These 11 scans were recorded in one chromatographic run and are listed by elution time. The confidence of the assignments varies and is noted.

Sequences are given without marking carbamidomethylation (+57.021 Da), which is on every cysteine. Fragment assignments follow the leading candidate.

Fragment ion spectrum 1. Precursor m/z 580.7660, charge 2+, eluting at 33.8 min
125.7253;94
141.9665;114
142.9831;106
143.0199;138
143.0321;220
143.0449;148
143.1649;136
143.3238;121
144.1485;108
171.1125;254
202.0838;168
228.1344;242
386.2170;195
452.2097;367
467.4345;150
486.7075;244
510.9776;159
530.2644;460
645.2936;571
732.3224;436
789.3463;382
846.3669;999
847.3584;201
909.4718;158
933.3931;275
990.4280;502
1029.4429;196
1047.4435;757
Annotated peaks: y5 (530.2644) | y8 +SDG (789.3463) | y9 +G (846.3669) | y10 +S (933.3931) | y11 +G (990.4280) | y12 +G (1047.4435) | b2 +IG (171.1125) | b3 +G (228.1344) | y11-18^2 (486.7075) | y12-18 (1029.4429) | internal SN (202.0838)
Possible sequences:
1. IGGSGSDGSNSGR(+10) (fairly confident, 90%)
PTMs: a heavy SILAC label on R13
Molecular formula: C36[13C]6H71N13[15N]4O21
Mass error: +7.0 ppm
Intensity explained: 57%

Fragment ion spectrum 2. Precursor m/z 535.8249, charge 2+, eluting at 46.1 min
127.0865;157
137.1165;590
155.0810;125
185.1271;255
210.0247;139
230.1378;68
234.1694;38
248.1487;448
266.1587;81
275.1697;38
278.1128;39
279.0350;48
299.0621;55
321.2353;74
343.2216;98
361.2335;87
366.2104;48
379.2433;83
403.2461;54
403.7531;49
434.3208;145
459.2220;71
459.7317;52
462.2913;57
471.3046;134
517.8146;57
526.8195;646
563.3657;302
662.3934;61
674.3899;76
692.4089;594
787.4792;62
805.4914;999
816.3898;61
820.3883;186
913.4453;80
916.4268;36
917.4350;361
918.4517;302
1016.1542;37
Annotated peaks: y1 +R(+10) (185.1271) | y3 +K(+8)I (434.3208) | y4 +E (563.3657) | y5 +E (692.4089) | y6 +L (805.4914) | y6^2 (403.2461) | b2 +K(+8)E (266.1587) | b3 +L (379.2433) | y5-18 (674.3899) | y6-18 (787.4792) | b2-18 (248.1487) | b3-18 (361.2335) | precursor-18^2 (526.8195)
Possible sequences:
1. K(+8)ELEEK(+8)IR(+10) (tentative, 45%)
2. K(+8)EIEEK(+8)LR(+10) (tentative, 45%)
The sequence fits with Ile and with Leu.

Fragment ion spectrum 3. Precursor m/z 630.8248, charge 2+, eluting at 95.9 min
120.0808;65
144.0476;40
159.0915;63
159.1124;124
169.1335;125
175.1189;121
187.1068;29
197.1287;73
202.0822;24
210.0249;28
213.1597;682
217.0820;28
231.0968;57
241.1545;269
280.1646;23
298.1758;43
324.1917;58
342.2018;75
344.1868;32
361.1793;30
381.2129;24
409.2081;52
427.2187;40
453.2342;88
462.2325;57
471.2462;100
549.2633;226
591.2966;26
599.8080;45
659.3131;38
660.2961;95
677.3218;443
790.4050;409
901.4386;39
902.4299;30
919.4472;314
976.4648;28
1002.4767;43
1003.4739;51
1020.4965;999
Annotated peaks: y1 +R (175.1189) | y3 +AD (361.1793) | y4 +T (462.2325) | y5 +S (549.2633) | y6 +Q (677.3218) | y7 +I (790.4050) | y8 +E (919.4472) | y9 +T (1020.4965) | b2 +(+26)-TL (241.1545) | b3 +T (342.2018) | b4 +E (471.2462) | y6-18 (659.3131) | y6-17 (660.2961) | y8-18 (901.4386) | y9-18 (1002.4767) | y9-17 (1003.4739) | b3-18 (324.1917) | b4-18 (453.2342) | a2 (213.1597) | internal TE (231.0968)
Possible sequences:
1. (+26)-TLTEIQSTADR (leaning, 70%)
2. another sequence or form (doubtful, 30%)

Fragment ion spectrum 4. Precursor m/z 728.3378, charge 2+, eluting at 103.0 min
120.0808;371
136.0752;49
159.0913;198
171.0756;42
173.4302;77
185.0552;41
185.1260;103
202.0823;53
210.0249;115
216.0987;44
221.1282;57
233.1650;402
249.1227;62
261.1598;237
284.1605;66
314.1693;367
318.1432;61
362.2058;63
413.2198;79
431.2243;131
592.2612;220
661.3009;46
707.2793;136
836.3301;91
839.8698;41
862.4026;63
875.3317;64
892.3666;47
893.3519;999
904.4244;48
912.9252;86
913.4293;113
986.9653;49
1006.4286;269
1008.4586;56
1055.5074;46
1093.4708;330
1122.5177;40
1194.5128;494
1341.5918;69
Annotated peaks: no assignments
Possible sequences: unidentified

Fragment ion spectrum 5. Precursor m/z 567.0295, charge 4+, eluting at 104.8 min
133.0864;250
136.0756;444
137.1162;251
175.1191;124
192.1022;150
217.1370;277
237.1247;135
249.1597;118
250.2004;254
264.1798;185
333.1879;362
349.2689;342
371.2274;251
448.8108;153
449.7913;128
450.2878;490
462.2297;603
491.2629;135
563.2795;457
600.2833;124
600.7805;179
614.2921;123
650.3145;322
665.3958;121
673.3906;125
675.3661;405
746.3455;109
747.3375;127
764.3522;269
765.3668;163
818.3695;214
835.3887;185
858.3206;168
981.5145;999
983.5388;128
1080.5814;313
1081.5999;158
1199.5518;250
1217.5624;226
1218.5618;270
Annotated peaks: y1 +R (175.1191) | y3 +AS (333.1879) | y4 +E (462.2297) | y5 +T (563.2795) | y6 +S (650.3145) | y7 +N (764.3522) | y8 +A (835.3887) | b6 (765.3668) | b10 (1217.5624) | y7-18 (746.3455) | y8-17 (818.3695) | b6-18 (747.3375) | b10-18 (1199.5518) | b10-18^2 (600.2833) | b10-17^2 (600.7805) | a2 (237.1247) | Y immonium (136.0756) | b10 iso1 (1218.5618)
Possible sequences:
1. YTQVWSHDVTIVANSTEASR via the M+1 peak (fairly confident, 90%)
PTMs: none
Molecular formula: C98H150N28O34
Intensity explained: 45%

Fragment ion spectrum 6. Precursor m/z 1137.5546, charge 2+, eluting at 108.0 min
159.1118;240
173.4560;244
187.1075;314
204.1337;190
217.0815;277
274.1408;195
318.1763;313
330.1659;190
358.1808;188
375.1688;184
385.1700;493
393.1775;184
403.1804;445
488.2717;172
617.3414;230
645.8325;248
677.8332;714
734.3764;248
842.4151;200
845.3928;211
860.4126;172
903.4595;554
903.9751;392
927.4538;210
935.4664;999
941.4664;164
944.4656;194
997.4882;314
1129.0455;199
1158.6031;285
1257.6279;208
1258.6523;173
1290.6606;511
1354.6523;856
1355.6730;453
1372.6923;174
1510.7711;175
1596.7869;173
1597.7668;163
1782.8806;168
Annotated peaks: y8 (845.3928) | y9 +V (944.4656) | y11 +TI (1158.6031) | y13 +DV (1372.6923) | y15 +SH (1596.7869) | y16 +W (1782.8806) | y17^2 +V (941.4664) | b3 +YTQ (393.1775) | y9-17 (927.4538) | y13-17 (1355.6730) | y13-18^2 (677.8332) | b3-18 (375.1688) | b14-17 (1597.7668) | b15-18^2 (842.4151) | precursor-17^2 (1129.0455)
Possible sequences:
1. YTQVWSHDVTIVANSTEASR(+10) (fairly confident, 90%)
PTMs: a heavy SILAC label on R20
Molecular formula: C92[13C]6H150N24[15N]4O34
Mass error: -0.2 ppm
Intensity explained: 31%

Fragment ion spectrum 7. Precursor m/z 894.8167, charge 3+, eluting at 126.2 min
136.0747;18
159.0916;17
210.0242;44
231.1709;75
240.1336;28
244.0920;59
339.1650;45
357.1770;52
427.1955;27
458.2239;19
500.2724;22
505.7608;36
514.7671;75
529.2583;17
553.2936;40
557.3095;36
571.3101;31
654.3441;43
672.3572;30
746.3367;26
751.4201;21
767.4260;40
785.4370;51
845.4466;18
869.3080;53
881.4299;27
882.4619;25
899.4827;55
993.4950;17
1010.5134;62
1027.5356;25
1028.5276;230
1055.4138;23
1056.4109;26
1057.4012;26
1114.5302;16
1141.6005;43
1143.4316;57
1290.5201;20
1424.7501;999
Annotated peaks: no assignments
Possible sequences: unknown

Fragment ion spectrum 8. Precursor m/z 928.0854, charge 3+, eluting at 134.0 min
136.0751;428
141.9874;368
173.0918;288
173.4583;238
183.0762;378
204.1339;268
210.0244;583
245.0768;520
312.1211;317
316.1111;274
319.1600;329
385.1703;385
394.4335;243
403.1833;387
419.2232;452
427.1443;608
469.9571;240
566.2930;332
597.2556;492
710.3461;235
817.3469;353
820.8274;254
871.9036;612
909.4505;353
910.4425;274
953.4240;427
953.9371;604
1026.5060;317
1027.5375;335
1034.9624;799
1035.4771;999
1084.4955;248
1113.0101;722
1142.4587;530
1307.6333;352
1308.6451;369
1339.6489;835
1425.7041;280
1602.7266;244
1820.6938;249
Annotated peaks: y5 (419.2232) | y6 +F (566.2930) | y10 (1026.5060) | y13 +GSH (1307.6333) | y16^2 +CFQ (871.9036) | y17^2 +Y (953.4240) | y18^2 +Y (1034.9624) | y19^2 +V (1084.4955) | y20^2 +G (1113.0101) | y9-18 (909.4505) | y9-17 (910.4425) | b2-18 (183.0762) | b3-18 (312.1211) | b4-18 (427.1443) | b6-18 (597.2556) | a2 (173.0918) | internal ED (245.0768) | internal AED (316.1111) | Y immonium (136.0751) | y13 iso1 (1308.6451)
Possible sequences:
1. EAEDLGVYYCFQGSHVPYTFGGGTK (fairly confident, 90%)
PTMs: only the fixed ones
Molecular formula: C126H176N30O40S
Mass error: -1.3 ppm
Intensity explained: 52%

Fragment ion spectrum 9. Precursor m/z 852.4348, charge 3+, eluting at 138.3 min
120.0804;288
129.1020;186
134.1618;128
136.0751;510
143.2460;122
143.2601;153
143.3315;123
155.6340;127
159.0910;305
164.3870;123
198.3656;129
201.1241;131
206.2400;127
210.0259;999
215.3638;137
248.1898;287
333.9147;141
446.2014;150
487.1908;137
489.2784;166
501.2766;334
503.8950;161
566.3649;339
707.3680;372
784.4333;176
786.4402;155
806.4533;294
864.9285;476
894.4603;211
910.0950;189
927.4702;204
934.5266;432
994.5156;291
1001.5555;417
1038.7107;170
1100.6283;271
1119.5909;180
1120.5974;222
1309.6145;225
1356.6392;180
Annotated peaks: y2 +PK(+4) (248.1898) | y6 (707.3680) | y9 +TSV (994.5156) | b9 (1001.5555) | b9^2 (501.2766) | b10 +V (1100.6283)
Possible sequences:
1. VNLK(+4)LDQADVVDCSTSVCGELPK(+4) (fairly confident, 85%)
2. another sequence or form (doubtful, 15%)
PTMs: a SILAC label on K4 and a SILAC label on K23
Molecular formula: C106H171[2H]8N29O39S2
Mass error: -1.3 ppm
Intensity explained: 20%

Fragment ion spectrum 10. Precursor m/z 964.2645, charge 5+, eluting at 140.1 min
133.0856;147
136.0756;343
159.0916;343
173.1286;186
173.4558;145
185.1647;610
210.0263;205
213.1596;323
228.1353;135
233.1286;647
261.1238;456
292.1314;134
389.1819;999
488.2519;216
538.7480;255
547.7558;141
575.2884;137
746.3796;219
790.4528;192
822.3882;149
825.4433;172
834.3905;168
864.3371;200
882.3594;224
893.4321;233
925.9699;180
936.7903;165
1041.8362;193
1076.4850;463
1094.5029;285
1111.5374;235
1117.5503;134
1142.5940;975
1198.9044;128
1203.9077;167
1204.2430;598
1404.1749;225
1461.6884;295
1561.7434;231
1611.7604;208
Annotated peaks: y6 (790.4528) | W immonium (159.0916)
Possible sequences:
1. FVQDLLNWVDEM(ox)QVQLDRTEWGSDLPSVESHLEN(deam)HKNVHR (doubtful, 15%)
2. FVQDLLN(deam)WVDEM(ox)QVQLDRTEWGSDLPSVESHLENHKNVHR (doubtful, 10%)
3. another sequence or form (leaning, 75%)
The site of the modification is ambiguous.

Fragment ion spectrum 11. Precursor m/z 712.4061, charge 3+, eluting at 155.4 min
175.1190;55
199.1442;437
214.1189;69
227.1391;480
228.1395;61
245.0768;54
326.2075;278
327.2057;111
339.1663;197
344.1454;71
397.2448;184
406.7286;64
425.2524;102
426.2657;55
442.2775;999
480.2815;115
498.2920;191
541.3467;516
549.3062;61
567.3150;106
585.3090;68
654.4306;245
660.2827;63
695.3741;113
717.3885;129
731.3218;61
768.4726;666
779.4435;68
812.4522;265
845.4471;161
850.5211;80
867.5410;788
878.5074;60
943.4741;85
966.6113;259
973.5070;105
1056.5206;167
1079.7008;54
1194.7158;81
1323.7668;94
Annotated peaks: y1 +R (175.1190) | y4 +PLG (442.2775) | y5 +V (541.3467) | y6 +L (654.4306) | y7 +N (768.4726) | y8 +V (867.5410) | y9 +V (966.6113) | y10 +L (1079.7008) | y11 +D (1194.7158) | y12 +E (1323.7668) | b2 +(+26)-SL (227.1391) | b3 +V (326.2075) | b4 +A (397.2448) | b5 +T (498.2920) | b8 +SQV (812.4522) | b10 +ED (1056.5206) | y4-17 (425.2524) | y8-17 (850.5211) | b5-18 (480.2815) | b6-18 (567.3150) | b7-18 (695.3741) | a2 (199.1442) | internal VN (214.1189) | internal ED (245.0768) | internal VNL (327.2057) | internal VED (344.1454)
Possible sequences:
1. (+26)-SLVATSQVEDLVVNLVPLGR (leaning, 80%)
2. another sequence or form (doubtful, 20%)

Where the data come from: The protease here was trypsin. Fragment spectra were generated by HCD and measured on Orbitrap Fusion.